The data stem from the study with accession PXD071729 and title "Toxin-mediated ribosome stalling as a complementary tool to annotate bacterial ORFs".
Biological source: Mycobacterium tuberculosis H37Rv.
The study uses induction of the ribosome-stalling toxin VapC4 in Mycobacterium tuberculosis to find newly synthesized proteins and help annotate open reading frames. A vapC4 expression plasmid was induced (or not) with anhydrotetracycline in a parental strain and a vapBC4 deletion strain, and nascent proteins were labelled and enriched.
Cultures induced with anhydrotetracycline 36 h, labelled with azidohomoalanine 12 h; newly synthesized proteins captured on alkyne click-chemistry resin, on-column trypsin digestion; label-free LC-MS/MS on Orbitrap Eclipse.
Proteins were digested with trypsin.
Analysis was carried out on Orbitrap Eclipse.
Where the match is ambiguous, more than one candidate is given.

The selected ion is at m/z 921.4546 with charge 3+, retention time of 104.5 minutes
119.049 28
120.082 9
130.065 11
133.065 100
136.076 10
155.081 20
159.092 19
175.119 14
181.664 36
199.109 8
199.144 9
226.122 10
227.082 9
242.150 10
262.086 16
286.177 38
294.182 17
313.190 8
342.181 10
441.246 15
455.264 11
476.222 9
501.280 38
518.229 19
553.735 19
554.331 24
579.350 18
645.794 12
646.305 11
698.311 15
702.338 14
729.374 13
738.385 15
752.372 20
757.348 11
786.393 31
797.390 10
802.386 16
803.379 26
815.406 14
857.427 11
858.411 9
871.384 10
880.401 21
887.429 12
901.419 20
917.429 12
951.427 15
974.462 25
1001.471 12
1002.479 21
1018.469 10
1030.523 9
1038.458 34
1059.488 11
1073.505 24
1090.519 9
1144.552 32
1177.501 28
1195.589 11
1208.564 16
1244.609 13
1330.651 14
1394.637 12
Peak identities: 175.119 -> y1, 951.427 -> y9, 476.222 -> y9++, 1038.458 -> y10, 1208.564 -> y12, 1394.637 -> y13, 199.144 -> b2, 313.190 -> b4, 441.246 -> b5, 554.331 -> b6, 887.429 -> y9-CH4SO, 974.462 -> y10-CH4SO, 1330.651 -> y13-CH4SO, 120.082 -> imm(F), 159.092 -> imm(W)
What it could be:
- VVGGQIPTGFDPTVWGISADM(ox)AGSIDR - 90%
PTMs: oxidation on M21 | Calculated mass: 2761.3381 Da | Precursor mass error: +1.4 ppm | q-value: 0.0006 | Protein's organism: Mycobacterium tuberculosis
Looks chimeric with: NMITGAAQM(ox)DGAILVVAATDGPM(ox)PQTR, charge 3, m/z 921.11; its peaks: 501.280 -> y4, 802.386 -> y7, 1018.469 -> y9, 1177.501 -> b12